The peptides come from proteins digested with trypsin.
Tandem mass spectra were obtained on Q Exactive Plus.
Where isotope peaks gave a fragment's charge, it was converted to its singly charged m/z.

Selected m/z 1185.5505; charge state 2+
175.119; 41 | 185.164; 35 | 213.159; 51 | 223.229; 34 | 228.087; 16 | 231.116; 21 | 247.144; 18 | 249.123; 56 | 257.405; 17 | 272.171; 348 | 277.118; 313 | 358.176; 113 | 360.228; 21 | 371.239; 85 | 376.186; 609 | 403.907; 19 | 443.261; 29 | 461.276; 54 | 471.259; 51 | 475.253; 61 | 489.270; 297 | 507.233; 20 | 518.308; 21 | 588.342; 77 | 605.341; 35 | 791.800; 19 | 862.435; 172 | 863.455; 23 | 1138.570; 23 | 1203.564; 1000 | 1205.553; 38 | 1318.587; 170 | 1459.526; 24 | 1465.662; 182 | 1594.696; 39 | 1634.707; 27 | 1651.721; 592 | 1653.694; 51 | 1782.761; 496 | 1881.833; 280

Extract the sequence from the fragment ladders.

Precursor m/z = 1185.5505, charge = 2+, neutral mass = 2369.086 Da.

Series: y; read from: C-terminus; start: water plus a proton (19.018):
y1 175.119: +156.101 = R
y2 272.171: +97.052 = P
y3 371.239: +99.068 = V
y4 518.308: +147.069 = F
y5 605.341: +87.033 = S
y7 862.435: +257.094 = perhaps C(+57.02) + P, or E + Q (order unknown)
y ion 1203.564: +341.129 = residues not identified by this step
y ion 1318.587: +115.023 = D
y ion 1465.662: +147.075 = F
y ion 1594.696: +129.034 = E
y ion 1651.721: +57.025 = G
y ion 1782.761: +131.040 = M
y ion 1881.833: +99.072 = V
Final y -> MH+: 488.26 = residues not identified by this step

b series from the N-terminal end, starting value H+ (1.007):
b2 277.118: +276.111 = perhaps E + F (order unknown)
b3 376.186: +99.068 = V
b4 489.270: +113.084 = L/I
b5 588.342: +99.072 = V

The steps fix <gap 276.111>VLVMGEFD<gap 341.129><gap 257.094>SFVPR, where a mass stands for residues that they leave open. Each L may be isoleucine.

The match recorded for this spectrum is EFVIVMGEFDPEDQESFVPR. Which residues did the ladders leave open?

The gap of 276.111 is EF, calculated 276.111.
The gap of 341.129 is PED, calculated 341.122.
The gap of 257.094 is QE, calculated 257.101.
Total: 2369.089 Da calculated, 2369.086 Da from the precursor.

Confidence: 99%
Explained peaks:
175.119	y1
185.164	internal-VI-CO
213.159	internal-VI
231.116	internal-VM
247.144	internal-FV
249.123	a2
272.171	y2
277.118	b2
358.176	b3-H2O
360.228	internal-FVI
371.239	y3
376.186	b3
461.276	a4
471.259	b4-H2O
489.270	b4
518.308	y4
588.342	b5
605.341	y5
862.435	y7
1203.564	y10
1318.587	y11
1465.662	y12
1594.696	y13
1634.707	y14-NH3
1651.721	y14
1782.761	y15
1881.833	y16